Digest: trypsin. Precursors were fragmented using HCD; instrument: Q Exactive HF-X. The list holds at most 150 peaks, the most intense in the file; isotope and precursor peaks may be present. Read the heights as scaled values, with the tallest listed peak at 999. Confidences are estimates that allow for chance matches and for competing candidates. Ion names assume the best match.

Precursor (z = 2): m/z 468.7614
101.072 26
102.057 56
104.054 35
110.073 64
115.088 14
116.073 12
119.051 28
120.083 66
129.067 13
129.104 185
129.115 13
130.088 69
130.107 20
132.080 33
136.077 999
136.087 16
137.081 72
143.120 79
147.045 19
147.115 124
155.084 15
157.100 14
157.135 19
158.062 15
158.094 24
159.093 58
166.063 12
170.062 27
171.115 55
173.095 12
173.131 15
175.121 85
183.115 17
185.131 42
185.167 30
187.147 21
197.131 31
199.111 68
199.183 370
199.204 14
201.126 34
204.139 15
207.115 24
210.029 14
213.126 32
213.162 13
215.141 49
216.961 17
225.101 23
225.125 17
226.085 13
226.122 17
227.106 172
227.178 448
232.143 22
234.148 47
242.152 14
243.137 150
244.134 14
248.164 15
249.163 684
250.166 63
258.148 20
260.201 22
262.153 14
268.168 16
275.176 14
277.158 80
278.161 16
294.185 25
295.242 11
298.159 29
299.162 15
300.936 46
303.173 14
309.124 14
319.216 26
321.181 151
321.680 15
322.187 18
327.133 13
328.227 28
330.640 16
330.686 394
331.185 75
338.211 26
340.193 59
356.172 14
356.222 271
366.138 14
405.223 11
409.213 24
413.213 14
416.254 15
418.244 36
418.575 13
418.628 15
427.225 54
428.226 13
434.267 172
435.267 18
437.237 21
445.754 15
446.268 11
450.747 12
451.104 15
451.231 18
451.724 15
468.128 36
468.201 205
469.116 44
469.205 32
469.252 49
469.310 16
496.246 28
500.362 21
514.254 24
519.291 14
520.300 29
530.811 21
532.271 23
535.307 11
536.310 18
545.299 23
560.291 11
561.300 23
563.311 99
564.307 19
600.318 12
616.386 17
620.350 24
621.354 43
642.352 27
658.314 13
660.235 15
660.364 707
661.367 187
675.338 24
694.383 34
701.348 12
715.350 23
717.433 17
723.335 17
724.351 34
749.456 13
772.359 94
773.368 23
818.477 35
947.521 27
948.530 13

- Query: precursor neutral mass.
  (m/z − 1.00728) × 2 = 935.508 Da.

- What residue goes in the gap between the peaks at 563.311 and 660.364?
  Spacing 97.053 -> proline (P), residue mass 97.053.

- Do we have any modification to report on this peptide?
  No reportable modification.

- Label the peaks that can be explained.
  102.057 imm(E)
129.104 y1-H2O
130.088 y1-NH3
130.107 y1-H2O 13C
136.077 imm(Y)
137.081 imm(Y) 13C
147.115 y1
173.131 int. IS-CO
183.115 int. IS-H2O
199.111 int. PE-CO
201.126 int. IS
215.141 int. EI-CO
225.125 int. EI-H2O
227.106 int. PE
234.148 y2
243.137 int. EI
249.163 a2
250.166 a2 13C
277.158 b2
278.161 b2 13C
303.173 y3-H2O
321.181 y3
322.187 y3 13C
330.686 y6++
331.185 y6++ 13C
340.193 int. LPE
416.254 y4-H2O
427.225 int. PEIS
428.226 int. PEIS 13C
434.267 y4
435.267 y4 13C
514.254 int. PEISS
545.299 y5-H2O
563.311 y5
642.352 y6-H2O
660.364 y6
661.367 y6 13C

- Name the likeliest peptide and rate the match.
  YLPEISSK (prob. 0.99)

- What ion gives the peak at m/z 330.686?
  Assignment for m/z 330.686: y6++, i.e. the last 6 residues (PEISSK), charge 2+.

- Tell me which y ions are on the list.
  y1, y2, y3, y4, y5 and y6.